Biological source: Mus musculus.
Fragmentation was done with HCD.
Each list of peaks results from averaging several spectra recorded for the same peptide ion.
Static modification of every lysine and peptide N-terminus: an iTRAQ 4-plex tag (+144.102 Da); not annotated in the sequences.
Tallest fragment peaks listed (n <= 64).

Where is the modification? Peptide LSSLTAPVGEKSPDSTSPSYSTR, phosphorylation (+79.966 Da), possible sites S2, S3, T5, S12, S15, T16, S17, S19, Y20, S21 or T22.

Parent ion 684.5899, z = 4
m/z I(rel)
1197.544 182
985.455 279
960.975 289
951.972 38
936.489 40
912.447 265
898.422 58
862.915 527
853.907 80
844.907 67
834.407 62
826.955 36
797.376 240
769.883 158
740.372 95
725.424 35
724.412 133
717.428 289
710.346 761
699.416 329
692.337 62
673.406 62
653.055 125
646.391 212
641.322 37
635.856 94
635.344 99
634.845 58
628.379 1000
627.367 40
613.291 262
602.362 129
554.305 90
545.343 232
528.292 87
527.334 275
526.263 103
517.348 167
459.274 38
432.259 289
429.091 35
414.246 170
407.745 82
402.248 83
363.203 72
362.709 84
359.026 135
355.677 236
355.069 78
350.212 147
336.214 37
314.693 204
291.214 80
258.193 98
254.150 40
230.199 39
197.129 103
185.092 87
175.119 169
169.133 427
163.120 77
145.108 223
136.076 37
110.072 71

The site is S12, that is, LSSLTAPVGEKS(ph)PDSTSPSYSTR. Ion evidence (y9 at 985.455 and y11 at 1197.544) fits S12, not S15. What is seen for y8 at 898.422, y9 at 985.455 and y11 at 1197.544 fits S12 and does not fit T16. S12 fits y7 at 797.376, y9 at 985.455 and y11 at 1197.544; the alternative, S17, fails to.

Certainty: firm
Explained peaks:
136.08,imm. Y
145.11,cleaved tag
169.13,internal-PV-CO
175.12,y1
185.09,internal-SP
197.13,internal-PV
230.20,a1
254.15,internal-PVG
258.19,b1
355.68,y6^2+
363.20,y3
402.25,internal-EK
414.25,b3-H2O
432.26,b3
459.27,internal-GEK
517.35,a4
526.26,y4
527.33,b4-H2O
545.34,b4
613.29,y5
628.38,b5-H2O
646.39,b5
692.34,y6-H2O
699.42,b6-H2O
710.35,y6
717.43,b6
797.38,y7
826.96,b14-H3PO4^2+
834.41,y14-H3PO4^2+
862.92,y15-H3PO4^2+
898.42,y8
912.45,y16-H3PO4^2+
960.98,b16-H2O^2+
985.46,y9
1197.54,y11